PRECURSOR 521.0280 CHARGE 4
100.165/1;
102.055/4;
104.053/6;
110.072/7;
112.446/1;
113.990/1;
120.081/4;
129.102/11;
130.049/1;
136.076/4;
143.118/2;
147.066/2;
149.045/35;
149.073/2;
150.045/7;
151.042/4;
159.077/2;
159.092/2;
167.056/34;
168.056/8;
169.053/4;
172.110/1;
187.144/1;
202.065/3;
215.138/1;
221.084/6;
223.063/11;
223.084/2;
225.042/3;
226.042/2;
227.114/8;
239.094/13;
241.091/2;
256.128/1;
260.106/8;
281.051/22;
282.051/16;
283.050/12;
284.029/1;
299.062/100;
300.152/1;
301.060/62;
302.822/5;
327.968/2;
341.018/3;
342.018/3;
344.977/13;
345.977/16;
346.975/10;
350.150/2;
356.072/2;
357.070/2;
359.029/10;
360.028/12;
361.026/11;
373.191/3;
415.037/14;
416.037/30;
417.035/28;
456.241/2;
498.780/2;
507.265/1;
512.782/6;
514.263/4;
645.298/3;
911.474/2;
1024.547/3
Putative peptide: KVIHDNFGIIEGLMSTVHA
How sure: 0.90
Modified residues: none; Molecular formula: C93H149N25O27S; Precursor error: +2.6 ppm; Matched intensity: 7%; Backbone bonds with an ion: 5 of 18; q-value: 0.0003; Source protein: Glyceraldehyde-3-phosphate dehydrogenase (D7RF66); Residues: 160-178; Neutral mass: 2080.083 Da
Peaks accounted for: immonium E at 102.055; immonium M at 104.053; immonium H at 110.072; immonium F at 120.081; y2 at 227.114; b8++ at 456.241; b9++ at 512.782; y5 at 514.263; y6 at 645.298; b8 at 911.474

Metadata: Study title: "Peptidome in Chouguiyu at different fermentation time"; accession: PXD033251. Sampled organism(s): Siniperca chuatsi. Fish homogenised in 0.01 M HCl, ethanol precipitation of protein, desalting, lyophilisation, Oasis HLB and MCX cleanup; Easy-nLC 1200 C18 90 min gradient, Q Exactive HF-X positive mode, m/z 350-1500, data-dependent top-20 MS/MS. Sample conditions: material: fermented fish (Chouguiyu); treatment: spontaneous fermentation; time: 8 days fermentation; extract: peptide extract (0.01 M HCl, ethanol deproteinised). Digestion enzyme: none used. Fragmentation technique: HCD.